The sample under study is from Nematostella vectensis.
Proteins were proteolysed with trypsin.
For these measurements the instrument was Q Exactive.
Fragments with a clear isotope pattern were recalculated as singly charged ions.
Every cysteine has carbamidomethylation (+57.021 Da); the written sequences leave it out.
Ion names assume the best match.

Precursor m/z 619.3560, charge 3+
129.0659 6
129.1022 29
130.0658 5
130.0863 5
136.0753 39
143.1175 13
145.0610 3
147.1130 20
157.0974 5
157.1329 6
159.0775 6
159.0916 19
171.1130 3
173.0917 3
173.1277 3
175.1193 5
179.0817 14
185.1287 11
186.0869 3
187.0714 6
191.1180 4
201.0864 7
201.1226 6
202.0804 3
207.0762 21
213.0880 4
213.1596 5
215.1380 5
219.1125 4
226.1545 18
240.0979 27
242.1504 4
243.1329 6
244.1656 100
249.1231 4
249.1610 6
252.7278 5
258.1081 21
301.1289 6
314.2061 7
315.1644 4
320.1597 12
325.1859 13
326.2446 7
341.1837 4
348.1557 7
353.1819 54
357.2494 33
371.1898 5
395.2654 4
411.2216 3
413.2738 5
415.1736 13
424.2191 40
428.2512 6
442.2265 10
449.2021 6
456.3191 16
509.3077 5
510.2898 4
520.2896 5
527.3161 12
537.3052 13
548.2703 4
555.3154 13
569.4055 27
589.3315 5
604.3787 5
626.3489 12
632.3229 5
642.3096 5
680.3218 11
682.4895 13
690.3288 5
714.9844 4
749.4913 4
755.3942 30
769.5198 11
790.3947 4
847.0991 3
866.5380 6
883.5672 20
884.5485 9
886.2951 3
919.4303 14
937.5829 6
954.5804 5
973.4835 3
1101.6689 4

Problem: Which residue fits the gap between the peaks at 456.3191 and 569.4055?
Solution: Measured gap 113.0864 versus residue mass 113.0841: a match to leucine or isoleucine (L/I).

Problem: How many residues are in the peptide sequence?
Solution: 17 residues in total.

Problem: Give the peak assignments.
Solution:
- 147.1130: y1
- 244.1656: y2
- 357.2494: y3
- 456.3191: y4
- 569.4055: y5
- 682.4895: y6
- 769.5198: y7
- 883.5672: y8
- 1101.6689: y10
- 258.1081: b2
- 371.1898: b3
- 442.2265: b4
- 555.3154: b5
- 626.3489: b6
- 755.3942: b7
- 129.1022: y1-H2O
- 130.0863: y1-NH3
- 226.1545: y2-H2O
- 866.5380: y8-NH3
- 937.5829: y9-NH3
- 240.0979: b2-H2O
- 353.1819: b3-H2O
- 424.2191: b4-H2O
- 537.3052: b5-H2O
- 527.3161: a5
- 157.1329: int(LA-CO)
- 173.0917: int(AE-CO)
- 173.1277: int(SL-CO)
- 185.1287: int(LA)
- 186.0869: int(AN)
- 191.1180: int(FA-CO)
- 201.0864: int(AE)
- 201.1226: int(SL)
- 202.0804: int(NS)
- 213.1596: int(LV)
- 219.1125: int(FA)
- 242.1504: int(QL)
- 314.2061: int(SLL)
- 315.1644: int(NSL)
- 326.2446: int(LLV)
- 348.1557: int(AEF)
- 413.2738: int(SLLV)
- 428.2512: int(NSLL)

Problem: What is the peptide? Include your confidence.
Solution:
- EQLAIAEFANSLLVIPK, very strong, 99%